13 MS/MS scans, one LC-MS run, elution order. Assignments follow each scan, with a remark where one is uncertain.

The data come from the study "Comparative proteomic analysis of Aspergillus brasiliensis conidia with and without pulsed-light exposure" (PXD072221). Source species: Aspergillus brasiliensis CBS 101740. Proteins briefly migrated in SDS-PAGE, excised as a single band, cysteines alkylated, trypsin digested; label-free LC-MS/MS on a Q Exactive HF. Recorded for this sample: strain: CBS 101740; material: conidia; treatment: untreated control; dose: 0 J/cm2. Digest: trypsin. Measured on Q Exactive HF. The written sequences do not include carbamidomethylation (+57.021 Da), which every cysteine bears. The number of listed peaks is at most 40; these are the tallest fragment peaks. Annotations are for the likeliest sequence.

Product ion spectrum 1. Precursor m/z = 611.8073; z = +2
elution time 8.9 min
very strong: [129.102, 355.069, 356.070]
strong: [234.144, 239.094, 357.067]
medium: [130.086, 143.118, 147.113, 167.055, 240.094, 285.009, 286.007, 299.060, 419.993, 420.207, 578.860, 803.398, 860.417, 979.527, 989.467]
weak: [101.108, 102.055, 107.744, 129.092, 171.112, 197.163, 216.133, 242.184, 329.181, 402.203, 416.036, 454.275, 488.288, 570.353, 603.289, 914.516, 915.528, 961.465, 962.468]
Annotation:
101.108: Imm-K
102.055: Imm-E
129.102: y1-H2O
130.086: y1-NH3
147.113: y1
216.133: y2-H2O
234.144: y2
402.203: b7^2
420.207: y4
454.275: b4
603.289: prec-NH3^2
803.398: b7
860.417: b8
961.465: y9-H2O
962.468: y9-H2O isotope
989.467: b9
Leading candidate: RSPIYADGESK
Posterior probability: 99%
Precursor mass error: +0.9 ppm
Intensity explained: 40%

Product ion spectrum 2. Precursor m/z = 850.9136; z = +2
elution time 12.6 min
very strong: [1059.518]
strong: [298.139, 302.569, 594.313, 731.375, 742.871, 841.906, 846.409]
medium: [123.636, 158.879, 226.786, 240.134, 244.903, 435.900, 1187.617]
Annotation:
298.139: internal PAE
594.313: y13^2
731.375: y8
742.871: y16^2
841.906: prec-H2O^2
846.409: y9
1059.518: y12
1187.617: y13
Leading candidate: ESPAEKGGVDGVTNGGAR
Posterior probability: 90%
Precursor mass error: +0.1 ppm
Intensity explained: 74%

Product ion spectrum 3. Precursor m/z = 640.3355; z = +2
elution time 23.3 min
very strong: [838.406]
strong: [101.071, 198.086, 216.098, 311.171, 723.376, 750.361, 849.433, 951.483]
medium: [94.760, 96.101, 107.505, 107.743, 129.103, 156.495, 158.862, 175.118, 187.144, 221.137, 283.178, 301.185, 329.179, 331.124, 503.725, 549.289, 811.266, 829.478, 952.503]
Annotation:
175.118: y1
198.086: b3-H2O
216.098: b3
301.185: a4
311.171: b4-H2O
329.179: b4
723.376: y6
838.406: y7
951.483: y8
Leading candidate: GGTIIDYEGKAR
Posterior probability: 90%
Precursor mass error: -0.3 ppm
Intensity explained: 46%

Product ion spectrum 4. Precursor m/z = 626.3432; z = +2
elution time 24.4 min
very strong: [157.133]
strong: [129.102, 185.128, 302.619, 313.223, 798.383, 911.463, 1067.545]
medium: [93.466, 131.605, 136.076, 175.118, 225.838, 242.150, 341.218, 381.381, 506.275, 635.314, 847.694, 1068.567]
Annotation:
129.102: y1-H2O
136.076: Imm-Y
157.133: a2
185.128: b2
242.150: b3
313.223: a4
341.218: b4
506.275: y4
635.314: y5
798.383: y6
911.463: y7
1067.545: y9
Leading candidate: AIGVIYEACKK
Posterior probability: 99%
Precursor mass error: +2.0 ppm
Intensity explained: 76%

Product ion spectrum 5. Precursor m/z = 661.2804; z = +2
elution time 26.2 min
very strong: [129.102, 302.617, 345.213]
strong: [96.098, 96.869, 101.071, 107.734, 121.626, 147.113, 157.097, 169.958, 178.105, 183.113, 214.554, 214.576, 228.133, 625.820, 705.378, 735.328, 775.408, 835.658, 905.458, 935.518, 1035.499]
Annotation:
129.102: y1-H2O
147.113: y1
228.133: b2
735.328: y6
Leading candidate: LNDEDSEEWGK
Posterior probability: 90%
Precursor mass error: -0.6 ppm
Intensity explained: 22%

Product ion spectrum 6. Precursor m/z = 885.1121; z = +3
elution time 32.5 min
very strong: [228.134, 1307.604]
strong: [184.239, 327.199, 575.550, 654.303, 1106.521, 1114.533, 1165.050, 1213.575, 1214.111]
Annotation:
228.134: b2
327.199: b3
654.303: y10^2
1106.521: b21-NH3^2
1114.533: y20^2
1213.575: y22^2
1307.604: y10
Leading candidate: VQVVAQAQHATGGVPFEDQHEHLR
Posterior probability: 60%
Alternatives: another sequence or form, 40%

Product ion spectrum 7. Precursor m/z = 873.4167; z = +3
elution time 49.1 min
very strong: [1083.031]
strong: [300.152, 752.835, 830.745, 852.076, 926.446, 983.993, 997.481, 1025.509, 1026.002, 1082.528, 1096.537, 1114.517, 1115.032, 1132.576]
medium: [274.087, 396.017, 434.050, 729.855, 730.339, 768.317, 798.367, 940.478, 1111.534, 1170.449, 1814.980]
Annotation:
274.087: b3-H2O
752.835: b13-H2O^2
852.076: prec-CH4SO^3
926.446: y7
940.478: y15^2
983.993: y16^2
997.481: y8
1096.537: y9
Leading candidate: GSM(ox)VNM(ox)SHYLRDVVAFNQTNFR
Posterior probability: 90%
Precursor mass error: +4.5 ppm
Intensity explained: 32%

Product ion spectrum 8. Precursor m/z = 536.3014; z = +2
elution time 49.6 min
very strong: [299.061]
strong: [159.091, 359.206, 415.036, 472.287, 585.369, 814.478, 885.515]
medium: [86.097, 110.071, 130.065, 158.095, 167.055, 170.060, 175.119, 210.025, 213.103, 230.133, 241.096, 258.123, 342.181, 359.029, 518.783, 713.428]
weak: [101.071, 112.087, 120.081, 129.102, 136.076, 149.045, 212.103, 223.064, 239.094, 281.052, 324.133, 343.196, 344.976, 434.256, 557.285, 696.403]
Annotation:
86.097: Imm-L/I
101.071: Imm-Q
112.087: Imm-R-NH3
159.091: Imm-W
175.119: y1
258.123: b2
342.181: y3-NH3
343.196: internal TQL
359.206: y3
434.256: y8-H2O^2
472.287: y4
585.369: y5
696.403: y6-NH3
713.428: y6
814.478: y7
885.515: y8
Leading candidate: WATQLLPSR
Posterior probability: 99%
Precursor mass error: +0.9 ppm
Intensity explained: 53%

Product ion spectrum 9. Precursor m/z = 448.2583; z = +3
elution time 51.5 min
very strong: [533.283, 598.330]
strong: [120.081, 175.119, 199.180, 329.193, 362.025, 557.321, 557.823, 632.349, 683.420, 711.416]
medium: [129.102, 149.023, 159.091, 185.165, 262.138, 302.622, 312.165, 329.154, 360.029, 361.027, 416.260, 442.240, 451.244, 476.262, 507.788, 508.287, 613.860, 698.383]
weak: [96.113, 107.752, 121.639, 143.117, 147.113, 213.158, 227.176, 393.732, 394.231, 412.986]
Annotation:
120.081: Imm-F
175.119: y1
185.165: internal IV-CO
213.158: internal IV
312.165: y3-NH3
329.154: b3
329.193: y3
442.240: b4
476.262: y4
507.788: b10^2
533.283: y5
598.330: b6
632.349: y6
683.420: a7
711.416: b7
Leading candidate: RGDIVGIVGFPGR
Posterior probability: 99%
Precursor mass error: +1.0 ppm
Intensity explained: 54%

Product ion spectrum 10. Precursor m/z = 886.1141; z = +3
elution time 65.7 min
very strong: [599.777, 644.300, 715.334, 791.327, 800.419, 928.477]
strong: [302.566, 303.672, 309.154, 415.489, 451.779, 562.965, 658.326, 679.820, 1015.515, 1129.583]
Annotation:
599.777: b12-H2O^2
644.300: b13^2
679.820: b14^2
715.334: b15^2
791.327: b7
800.419: y7
928.477: y9
1015.515: y10
Leading candidate: RVM(ox)DGSEPGATVAAAVLSGAPTDLQAR
Posterior probability: 90%
Precursor mass error: -3.1 ppm
Intensity explained: 66%

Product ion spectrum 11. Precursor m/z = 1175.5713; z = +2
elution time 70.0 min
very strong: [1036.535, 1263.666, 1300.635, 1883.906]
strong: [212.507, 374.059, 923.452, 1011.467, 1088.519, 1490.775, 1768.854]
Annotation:
923.452: y8
1036.535: y9
1088.519: b19^2
1263.666: y11
1490.775: y13
1768.854: y15
1883.906: y16
Leading candidate: ESLHDDYNLNIITQTTSMVR
Posterior probability: 90%
Precursor mass error: +0.4 ppm
Intensity explained: 67%

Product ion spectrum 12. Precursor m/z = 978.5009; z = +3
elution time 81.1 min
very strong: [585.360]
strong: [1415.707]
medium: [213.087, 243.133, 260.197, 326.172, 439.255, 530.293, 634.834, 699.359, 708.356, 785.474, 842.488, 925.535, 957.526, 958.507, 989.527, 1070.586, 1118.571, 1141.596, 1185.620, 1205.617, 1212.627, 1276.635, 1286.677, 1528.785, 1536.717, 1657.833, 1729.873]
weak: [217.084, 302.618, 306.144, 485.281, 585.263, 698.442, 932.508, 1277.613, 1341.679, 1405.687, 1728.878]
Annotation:
213.087: internal PD
243.133: internal EL
260.197: y2
326.172: internal IPD
439.255: internal IPDI
485.281: b4
585.360: y5
634.834: b11-H2O^2
698.442: y6
699.359: b12-H2O^2
708.356: b12^2
785.474: y7
842.488: b7
925.535: y9-CH4SO
932.508: y8
957.526: b8
989.527: y9
1070.586: b9
1118.571: y10
1185.620: b10
1205.617: y11
1276.635: y12
1286.677: b11
1341.679: y13-CH4SO
1405.687: y13
1415.707: b12
1528.785: b13
1657.833: b14
1728.878: b15
1729.873: b15 isotope
Leading candidate: TLNRPFLDLDTELEASEGM(ox)SIPDIIK
Posterior probability: 99%
Precursor mass error: +2.4 ppm
Intensity explained: 85%

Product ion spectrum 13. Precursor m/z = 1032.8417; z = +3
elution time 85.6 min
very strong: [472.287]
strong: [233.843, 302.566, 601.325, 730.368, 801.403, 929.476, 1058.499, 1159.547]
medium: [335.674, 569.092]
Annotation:
472.287: y4
601.325: y5
730.368: y6
801.403: y7
1058.499: y9
1159.547: y10
Leading candidate: M(ox)GFLGTIAVLDINYGENLTEQAEEPSLR
Posterior probability: 90%
Precursor mass error: -2.9 ppm
Intensity explained: 62%